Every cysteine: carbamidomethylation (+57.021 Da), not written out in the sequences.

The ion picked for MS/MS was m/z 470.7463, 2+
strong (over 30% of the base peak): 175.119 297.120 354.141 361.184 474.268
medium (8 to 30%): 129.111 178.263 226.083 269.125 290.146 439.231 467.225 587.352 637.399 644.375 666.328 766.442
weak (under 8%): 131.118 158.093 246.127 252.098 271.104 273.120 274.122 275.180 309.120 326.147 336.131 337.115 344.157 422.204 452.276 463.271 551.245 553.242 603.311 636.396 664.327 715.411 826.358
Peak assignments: 474.27 = y4; 354.14 = b4; 361.18 = y3; 297.12 = b3; 175.12 = y1; 644.38 = y6; 587.35 = y5; 226.08 = b2; 439.23 = a5; 290.15 = y2; 269.13 = a3; 467.23 = b5; 337.12 = b4-NH3; 715.41 = y7; 326.15 = a4; 344.16 = y3-NH3; 273.12 = y2-NH3; 158.09 = y1-NH3; 336.13 = b4-H2O
Proposed peptide: (-17.03)-QNAGLIADR
Reliability: 0.99
Formula: C39H65N13O14
Calculated monoisotopic mass: 939.4774 Da
Matched intensity: 77%
Bonds covered: 7 of 8
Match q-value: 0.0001
Protein: Protein RecA (recA, Q2K7T3)
Residues: 336-344
Protein's organism: Rhizobium etli
Precursor neutral mass: 939.478 Da

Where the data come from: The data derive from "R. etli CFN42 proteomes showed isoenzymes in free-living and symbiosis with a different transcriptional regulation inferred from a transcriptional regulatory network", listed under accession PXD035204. Taxonomy: Rhizobium etli CFN 42. The sample: strain: CFN42; material: free-living cells; setting: free-living culture; time: 6 h growth; medium: minimal medium with ammonium chloride and succinate. Enzyme: trypsin. Which instrument and fragmentation? LTQ and HCD.